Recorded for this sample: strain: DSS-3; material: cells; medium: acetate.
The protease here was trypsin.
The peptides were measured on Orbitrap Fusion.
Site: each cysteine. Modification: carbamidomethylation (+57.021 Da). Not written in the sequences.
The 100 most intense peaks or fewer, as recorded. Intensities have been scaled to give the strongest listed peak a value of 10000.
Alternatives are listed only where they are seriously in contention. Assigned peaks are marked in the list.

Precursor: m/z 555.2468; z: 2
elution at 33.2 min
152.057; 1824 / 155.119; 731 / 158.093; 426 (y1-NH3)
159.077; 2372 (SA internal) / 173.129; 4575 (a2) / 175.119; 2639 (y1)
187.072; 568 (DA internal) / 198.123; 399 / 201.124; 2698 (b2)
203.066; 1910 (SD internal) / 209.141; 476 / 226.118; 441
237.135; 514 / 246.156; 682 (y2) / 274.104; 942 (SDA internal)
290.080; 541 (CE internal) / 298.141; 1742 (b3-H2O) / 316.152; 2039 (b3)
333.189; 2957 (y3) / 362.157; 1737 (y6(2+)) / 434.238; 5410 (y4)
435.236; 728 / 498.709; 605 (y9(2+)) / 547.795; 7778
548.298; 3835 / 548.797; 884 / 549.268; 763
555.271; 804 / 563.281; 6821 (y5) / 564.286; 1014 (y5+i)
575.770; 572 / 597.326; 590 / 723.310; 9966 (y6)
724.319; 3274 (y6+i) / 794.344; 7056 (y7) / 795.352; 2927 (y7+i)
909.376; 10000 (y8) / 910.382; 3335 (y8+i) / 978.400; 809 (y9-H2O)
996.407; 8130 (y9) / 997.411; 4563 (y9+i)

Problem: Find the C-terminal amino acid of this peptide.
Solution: R (arginine).

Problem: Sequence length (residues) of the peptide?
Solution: A total of 10 residues.

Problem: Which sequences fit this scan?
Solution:
#1 LSDACETSAR, almost certain, 99%

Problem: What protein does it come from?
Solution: S-methyl-5'-thioadenosine phosphorylase (mtaP, Q5LNZ2, Ruegeria pomeroyi), residues 137 to 146.

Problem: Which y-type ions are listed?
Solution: y1, y2, y3, y4, y5, y6, y7, y8 and y9.

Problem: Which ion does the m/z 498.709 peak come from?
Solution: The annotation at m/z 498.709 is y9(2+), which stands for the last 9 residues (SDACETSAR), charge 2+.